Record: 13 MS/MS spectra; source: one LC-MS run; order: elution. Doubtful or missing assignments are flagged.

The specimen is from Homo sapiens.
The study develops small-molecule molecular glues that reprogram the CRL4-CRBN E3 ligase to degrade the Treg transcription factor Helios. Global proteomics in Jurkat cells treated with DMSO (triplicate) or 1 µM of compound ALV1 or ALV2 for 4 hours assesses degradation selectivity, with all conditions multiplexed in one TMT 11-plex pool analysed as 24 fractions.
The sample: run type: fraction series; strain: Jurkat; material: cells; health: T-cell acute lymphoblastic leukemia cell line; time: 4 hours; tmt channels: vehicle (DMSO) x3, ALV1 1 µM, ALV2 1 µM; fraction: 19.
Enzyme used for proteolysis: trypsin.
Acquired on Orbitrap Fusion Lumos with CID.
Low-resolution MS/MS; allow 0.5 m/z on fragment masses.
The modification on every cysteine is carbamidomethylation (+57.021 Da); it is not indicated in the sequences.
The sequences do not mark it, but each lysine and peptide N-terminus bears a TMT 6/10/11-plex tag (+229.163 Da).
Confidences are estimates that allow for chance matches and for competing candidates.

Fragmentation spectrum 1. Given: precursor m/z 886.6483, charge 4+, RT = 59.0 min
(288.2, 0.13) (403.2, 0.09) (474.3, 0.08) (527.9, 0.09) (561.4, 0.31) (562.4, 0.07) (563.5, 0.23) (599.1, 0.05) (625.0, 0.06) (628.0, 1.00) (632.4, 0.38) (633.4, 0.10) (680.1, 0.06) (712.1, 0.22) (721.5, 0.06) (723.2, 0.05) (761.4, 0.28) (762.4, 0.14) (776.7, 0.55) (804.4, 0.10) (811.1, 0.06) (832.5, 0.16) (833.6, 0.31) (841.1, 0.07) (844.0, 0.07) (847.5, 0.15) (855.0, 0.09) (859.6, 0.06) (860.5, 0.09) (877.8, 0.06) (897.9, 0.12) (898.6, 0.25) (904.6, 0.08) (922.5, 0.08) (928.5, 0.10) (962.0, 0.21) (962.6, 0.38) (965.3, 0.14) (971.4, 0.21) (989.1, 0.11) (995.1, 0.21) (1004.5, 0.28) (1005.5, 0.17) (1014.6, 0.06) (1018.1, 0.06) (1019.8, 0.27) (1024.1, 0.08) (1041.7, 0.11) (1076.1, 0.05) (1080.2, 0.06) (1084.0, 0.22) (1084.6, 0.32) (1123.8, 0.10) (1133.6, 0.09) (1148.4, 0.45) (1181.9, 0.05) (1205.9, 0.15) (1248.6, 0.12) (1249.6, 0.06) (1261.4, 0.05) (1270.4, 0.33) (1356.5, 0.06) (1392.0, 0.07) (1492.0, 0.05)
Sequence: no reliable match

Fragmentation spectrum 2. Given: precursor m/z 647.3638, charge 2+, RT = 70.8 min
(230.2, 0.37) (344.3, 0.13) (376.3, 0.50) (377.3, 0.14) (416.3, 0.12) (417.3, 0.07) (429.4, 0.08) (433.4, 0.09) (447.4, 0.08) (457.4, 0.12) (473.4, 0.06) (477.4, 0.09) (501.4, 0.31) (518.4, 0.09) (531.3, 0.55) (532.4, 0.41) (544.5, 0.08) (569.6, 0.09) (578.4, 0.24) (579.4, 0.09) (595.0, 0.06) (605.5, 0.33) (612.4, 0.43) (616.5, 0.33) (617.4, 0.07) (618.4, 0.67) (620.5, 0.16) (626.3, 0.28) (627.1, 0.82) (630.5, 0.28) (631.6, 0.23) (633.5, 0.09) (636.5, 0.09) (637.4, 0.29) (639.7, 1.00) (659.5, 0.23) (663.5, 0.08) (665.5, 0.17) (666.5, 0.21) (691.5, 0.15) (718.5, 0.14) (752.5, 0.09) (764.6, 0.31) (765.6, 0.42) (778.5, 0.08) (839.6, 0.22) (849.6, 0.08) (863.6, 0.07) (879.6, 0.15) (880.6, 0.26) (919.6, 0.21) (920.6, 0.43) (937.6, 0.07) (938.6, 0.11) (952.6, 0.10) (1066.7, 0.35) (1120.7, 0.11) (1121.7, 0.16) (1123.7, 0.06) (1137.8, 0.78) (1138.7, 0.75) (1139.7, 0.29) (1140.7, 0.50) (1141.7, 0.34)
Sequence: unidentified

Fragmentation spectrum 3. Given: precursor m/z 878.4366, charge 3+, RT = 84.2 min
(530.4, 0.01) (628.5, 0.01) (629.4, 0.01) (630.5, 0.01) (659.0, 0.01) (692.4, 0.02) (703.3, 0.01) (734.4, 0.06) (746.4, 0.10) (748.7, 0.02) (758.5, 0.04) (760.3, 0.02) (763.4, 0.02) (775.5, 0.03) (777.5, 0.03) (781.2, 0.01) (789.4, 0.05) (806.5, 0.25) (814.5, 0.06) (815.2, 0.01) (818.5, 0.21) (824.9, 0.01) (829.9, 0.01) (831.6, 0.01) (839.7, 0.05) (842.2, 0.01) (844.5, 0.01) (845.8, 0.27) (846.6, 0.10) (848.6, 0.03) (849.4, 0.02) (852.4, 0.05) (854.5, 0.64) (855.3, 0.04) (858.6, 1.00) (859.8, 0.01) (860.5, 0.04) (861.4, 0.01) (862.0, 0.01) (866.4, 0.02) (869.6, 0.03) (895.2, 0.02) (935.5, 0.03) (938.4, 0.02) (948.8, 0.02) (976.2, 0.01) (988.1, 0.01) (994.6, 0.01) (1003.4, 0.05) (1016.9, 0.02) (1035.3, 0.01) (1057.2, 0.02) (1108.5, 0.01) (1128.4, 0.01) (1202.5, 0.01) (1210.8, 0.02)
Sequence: no peptide assigned

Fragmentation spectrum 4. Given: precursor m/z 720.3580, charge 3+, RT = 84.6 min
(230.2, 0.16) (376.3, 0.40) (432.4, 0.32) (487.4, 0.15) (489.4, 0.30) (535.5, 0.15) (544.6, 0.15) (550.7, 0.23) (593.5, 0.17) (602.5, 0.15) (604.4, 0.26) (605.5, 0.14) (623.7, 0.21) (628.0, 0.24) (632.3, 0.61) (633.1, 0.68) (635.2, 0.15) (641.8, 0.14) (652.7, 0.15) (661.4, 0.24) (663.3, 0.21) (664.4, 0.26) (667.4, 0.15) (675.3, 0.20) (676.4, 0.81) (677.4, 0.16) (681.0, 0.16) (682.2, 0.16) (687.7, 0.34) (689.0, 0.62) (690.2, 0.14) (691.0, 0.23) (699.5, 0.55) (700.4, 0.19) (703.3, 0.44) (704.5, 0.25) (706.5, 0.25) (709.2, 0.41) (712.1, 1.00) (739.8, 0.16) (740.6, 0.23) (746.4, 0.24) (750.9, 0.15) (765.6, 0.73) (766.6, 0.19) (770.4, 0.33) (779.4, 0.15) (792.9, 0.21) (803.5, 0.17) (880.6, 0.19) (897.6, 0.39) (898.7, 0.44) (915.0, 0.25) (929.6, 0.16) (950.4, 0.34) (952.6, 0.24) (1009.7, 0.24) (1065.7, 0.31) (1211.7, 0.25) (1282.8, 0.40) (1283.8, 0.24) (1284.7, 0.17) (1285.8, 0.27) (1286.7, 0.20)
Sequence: unidentified

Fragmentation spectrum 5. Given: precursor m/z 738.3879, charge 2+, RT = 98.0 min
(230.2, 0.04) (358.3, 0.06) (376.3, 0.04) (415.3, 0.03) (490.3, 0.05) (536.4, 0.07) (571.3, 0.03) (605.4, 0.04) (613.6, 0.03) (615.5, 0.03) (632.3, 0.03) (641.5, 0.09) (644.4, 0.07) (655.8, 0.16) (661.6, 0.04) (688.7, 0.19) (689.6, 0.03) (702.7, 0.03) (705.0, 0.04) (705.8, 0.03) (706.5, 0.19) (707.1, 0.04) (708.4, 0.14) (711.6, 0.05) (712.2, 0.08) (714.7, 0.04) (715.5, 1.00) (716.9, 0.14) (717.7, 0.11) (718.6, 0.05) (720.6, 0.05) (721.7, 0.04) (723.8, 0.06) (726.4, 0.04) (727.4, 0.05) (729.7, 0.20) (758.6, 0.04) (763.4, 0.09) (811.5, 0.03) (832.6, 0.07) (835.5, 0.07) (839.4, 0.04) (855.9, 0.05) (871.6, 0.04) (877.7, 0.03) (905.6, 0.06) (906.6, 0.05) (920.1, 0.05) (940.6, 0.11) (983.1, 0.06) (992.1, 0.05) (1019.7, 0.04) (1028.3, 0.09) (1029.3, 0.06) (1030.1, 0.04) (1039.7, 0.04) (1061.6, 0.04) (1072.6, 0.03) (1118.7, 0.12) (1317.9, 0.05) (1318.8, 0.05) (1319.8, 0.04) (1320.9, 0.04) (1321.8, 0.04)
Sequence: unassigned

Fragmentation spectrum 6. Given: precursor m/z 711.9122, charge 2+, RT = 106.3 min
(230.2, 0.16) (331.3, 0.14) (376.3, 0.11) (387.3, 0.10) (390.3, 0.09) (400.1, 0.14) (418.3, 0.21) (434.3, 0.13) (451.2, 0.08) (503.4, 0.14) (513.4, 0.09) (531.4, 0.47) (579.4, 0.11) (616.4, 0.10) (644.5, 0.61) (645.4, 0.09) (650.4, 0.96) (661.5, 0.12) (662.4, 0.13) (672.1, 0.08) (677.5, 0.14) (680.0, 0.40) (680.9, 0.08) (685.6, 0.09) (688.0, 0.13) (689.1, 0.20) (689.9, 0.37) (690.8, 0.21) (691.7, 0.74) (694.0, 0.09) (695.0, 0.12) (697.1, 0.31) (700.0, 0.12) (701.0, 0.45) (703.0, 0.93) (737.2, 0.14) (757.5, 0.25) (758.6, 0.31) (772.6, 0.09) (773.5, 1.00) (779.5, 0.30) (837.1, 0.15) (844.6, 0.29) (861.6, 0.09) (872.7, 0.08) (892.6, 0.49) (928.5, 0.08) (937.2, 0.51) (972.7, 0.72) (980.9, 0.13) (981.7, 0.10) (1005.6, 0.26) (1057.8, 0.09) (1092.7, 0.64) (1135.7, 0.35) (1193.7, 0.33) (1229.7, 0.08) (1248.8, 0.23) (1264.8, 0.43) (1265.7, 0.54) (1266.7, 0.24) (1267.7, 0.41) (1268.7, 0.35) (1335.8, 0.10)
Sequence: TSIIEAQYLR - high, 99%
Marked peaks:
- b(5), 773.5
- y(5), 650.4
- precursor-H2O++, 703.0
- b(7), 972.7
- y(9), 1092.7
- b(4), 644.5
- y(7), 892.6
- b(3), 531.4
- b(8), 1135.7
- y(6), 779.5
- b(6), 844.6
- y(8), 1005.6
- b(9), 1248.8
- b(2), 418.3
- a(3), 503.4
- b(1), 331.3
- y(3)-NH3, 434.3
- y(4), 579.4
- b(4) iso1, 645.4
- b(3)-H2O, 513.4
- a(2), 390.3
- y(3), 451.2

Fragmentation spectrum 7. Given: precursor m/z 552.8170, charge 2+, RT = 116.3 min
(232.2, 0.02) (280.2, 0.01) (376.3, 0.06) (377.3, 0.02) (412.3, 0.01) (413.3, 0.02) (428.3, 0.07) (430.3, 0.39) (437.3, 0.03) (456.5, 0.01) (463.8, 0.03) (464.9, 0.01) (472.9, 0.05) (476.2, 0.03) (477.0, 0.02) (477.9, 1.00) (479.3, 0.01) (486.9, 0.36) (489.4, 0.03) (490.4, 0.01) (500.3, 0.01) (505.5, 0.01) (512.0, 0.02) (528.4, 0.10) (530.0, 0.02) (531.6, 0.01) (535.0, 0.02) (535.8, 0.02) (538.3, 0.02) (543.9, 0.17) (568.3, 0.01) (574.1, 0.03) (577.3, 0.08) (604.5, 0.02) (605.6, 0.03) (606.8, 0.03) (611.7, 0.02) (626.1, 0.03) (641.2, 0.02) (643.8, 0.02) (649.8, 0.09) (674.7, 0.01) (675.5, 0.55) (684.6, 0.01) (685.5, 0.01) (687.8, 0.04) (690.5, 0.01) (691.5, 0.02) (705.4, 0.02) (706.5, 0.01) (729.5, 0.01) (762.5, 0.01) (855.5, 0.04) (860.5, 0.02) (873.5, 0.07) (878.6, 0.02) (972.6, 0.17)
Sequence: no peptide assigned

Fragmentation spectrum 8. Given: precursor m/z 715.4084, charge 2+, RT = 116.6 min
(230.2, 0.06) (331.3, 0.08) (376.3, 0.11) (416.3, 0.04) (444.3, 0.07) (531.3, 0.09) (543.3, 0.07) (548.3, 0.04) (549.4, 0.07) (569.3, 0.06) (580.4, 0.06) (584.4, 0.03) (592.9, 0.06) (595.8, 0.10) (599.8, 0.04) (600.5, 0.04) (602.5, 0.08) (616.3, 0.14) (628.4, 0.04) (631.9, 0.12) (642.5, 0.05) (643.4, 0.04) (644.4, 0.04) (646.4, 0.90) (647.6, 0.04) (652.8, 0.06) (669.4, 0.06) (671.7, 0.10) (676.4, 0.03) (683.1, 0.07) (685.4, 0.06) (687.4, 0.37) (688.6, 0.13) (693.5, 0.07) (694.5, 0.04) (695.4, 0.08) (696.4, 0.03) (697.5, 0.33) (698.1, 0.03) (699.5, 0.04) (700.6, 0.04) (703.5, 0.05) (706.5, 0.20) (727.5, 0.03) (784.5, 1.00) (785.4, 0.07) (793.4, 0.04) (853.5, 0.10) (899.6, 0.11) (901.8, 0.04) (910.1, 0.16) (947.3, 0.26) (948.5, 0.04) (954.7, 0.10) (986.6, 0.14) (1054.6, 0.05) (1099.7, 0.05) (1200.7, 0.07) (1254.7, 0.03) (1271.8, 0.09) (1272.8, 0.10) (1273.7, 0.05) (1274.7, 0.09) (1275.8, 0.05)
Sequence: TLQYDGFK - low, 50%; another sequence or form - low, 50%
Marked peaks:
- precursor-H2O++, 706.5
- y(6), 986.6
- y(1), 376.3
- y(4), 695.4
- b(1), 331.3
- b(2), 444.3
- y(3), 580.4
- y(7), 1099.7
- b(7), 1054.6
- a(2), 416.3
- y(4) iso1, 696.4

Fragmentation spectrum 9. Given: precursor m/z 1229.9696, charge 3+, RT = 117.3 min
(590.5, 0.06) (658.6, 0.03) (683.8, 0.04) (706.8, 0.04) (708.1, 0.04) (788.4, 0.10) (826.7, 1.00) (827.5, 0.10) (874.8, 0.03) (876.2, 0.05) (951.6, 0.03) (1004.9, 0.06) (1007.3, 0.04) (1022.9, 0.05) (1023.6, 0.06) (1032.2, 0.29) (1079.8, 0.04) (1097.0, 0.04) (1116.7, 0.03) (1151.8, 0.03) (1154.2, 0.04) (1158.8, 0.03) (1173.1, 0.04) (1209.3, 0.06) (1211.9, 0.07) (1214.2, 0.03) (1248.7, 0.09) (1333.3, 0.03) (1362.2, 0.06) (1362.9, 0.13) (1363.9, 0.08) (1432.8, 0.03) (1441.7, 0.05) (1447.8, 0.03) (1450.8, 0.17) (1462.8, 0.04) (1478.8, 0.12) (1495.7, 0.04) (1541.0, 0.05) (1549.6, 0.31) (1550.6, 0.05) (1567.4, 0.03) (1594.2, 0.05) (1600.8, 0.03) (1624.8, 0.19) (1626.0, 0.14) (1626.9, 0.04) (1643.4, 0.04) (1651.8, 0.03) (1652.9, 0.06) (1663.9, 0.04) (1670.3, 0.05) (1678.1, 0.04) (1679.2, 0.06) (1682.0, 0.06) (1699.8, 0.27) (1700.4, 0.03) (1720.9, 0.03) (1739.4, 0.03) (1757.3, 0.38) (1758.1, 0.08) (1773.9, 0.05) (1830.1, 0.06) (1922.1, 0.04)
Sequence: no confident match

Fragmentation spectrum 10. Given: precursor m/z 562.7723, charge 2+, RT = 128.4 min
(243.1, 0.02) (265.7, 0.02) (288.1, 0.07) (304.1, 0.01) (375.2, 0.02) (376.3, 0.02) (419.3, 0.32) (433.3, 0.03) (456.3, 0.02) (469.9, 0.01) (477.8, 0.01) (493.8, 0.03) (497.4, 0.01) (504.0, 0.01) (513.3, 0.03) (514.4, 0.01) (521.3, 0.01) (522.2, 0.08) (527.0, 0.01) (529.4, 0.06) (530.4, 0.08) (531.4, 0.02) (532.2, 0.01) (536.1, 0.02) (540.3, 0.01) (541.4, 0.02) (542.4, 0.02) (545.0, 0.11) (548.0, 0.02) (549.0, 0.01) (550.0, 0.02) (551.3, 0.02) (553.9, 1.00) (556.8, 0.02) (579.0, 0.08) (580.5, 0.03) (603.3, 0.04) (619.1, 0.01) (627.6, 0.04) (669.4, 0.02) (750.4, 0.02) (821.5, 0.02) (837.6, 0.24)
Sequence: none found

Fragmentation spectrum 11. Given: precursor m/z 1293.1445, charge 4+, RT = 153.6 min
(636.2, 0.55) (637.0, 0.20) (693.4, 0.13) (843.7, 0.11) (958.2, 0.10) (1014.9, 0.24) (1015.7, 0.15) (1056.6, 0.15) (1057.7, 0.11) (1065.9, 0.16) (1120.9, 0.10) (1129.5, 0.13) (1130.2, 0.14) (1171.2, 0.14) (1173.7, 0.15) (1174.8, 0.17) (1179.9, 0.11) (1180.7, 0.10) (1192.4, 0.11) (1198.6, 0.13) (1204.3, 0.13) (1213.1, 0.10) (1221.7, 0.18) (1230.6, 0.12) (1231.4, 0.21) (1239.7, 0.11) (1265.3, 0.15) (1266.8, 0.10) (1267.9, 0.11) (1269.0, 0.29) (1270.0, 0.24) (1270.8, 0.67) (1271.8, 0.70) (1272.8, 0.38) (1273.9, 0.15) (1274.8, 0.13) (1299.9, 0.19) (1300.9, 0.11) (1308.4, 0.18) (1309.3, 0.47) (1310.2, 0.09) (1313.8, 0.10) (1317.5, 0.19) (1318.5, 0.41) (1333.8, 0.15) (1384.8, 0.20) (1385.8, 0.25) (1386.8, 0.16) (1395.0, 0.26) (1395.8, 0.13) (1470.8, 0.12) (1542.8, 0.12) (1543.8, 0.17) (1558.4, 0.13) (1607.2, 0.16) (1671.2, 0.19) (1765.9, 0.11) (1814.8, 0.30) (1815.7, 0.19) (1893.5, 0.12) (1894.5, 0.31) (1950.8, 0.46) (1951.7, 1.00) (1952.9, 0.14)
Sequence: not identified

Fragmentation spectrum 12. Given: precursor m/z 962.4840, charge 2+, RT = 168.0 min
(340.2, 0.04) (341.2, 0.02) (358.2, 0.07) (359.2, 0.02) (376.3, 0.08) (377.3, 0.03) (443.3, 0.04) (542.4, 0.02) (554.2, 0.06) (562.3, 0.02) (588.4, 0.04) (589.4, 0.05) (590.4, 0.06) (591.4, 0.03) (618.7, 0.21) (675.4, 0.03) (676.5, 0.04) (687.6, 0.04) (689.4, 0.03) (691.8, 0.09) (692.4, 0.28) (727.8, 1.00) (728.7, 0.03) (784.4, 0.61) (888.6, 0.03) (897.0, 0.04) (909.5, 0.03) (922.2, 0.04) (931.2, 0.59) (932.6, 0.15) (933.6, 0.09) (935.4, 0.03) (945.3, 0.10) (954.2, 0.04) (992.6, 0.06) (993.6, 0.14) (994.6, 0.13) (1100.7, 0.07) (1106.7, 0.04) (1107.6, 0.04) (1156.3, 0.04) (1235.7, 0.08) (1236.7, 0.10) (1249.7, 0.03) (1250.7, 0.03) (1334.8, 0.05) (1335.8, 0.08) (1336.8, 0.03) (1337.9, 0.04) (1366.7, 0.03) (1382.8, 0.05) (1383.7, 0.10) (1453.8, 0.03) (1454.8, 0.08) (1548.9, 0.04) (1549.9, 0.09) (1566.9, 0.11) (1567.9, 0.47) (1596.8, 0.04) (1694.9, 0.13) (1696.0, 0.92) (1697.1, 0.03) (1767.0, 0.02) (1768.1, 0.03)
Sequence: no reliable match

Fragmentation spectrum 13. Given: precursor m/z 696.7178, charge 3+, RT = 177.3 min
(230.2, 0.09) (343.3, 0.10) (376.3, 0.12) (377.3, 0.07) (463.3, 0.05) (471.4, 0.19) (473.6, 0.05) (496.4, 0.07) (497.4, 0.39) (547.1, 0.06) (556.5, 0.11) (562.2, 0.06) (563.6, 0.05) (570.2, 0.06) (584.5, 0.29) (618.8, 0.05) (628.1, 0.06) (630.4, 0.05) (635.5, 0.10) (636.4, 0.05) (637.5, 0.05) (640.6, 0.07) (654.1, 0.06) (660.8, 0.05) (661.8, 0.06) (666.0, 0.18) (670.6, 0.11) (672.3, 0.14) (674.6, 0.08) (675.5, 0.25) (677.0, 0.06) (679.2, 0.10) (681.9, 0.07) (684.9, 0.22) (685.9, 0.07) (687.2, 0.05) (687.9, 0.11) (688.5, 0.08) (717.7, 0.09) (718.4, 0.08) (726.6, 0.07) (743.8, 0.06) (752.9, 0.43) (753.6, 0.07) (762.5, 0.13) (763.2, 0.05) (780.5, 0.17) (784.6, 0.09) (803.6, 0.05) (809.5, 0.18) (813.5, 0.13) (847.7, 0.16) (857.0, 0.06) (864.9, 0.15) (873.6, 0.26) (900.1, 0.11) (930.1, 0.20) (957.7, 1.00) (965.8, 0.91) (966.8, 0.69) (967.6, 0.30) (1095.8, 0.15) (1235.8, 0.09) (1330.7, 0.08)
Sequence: unidentified